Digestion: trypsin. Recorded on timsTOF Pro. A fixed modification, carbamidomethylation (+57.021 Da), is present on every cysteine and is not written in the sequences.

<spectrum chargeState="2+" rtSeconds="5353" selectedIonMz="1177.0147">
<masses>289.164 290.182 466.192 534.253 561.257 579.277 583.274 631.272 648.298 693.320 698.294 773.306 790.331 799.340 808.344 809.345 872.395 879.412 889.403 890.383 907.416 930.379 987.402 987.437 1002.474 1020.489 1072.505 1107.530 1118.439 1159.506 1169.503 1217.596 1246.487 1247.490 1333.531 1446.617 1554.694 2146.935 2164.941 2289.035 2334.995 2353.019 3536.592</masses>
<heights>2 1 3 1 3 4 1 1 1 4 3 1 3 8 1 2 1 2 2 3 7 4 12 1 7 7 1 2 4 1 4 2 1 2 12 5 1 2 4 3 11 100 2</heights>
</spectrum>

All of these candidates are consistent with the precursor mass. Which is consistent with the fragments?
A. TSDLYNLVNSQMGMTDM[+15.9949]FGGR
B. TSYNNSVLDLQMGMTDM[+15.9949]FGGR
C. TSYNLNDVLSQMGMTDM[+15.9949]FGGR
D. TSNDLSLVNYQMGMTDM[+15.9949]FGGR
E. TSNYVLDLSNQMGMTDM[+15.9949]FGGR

C, TSYNLNDVLSQMGMTDM[+15.9949]FGGR. Matches (b and y ions) = 13 for A, 13 for B, 17 for C, 11 for D and 12 for E.

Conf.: high, 99%
Peaks accounted for: [(289.164, "y3"), (698.294, "y6"), (799.340, "y7"), (930.379, "y8"), (987.402, "y9"), (1118.439, "y10"), (1333.531, "y12"), (1446.617, "y13"), (2164.941, "y19"), (466.192, "b4"), (579.277, "b5"), (693.320, "b6"), (808.344, "b7"), (907.416, "b8"), (1020.489, "b9"), (1107.530, "b10"), (1554.694, "b14"), (2146.935, "y19-H2O"), (790.331, "b7-H2O"), (889.403, "b8-H2O"), (890.383, "b8-NH3"), (2353.019, "p")]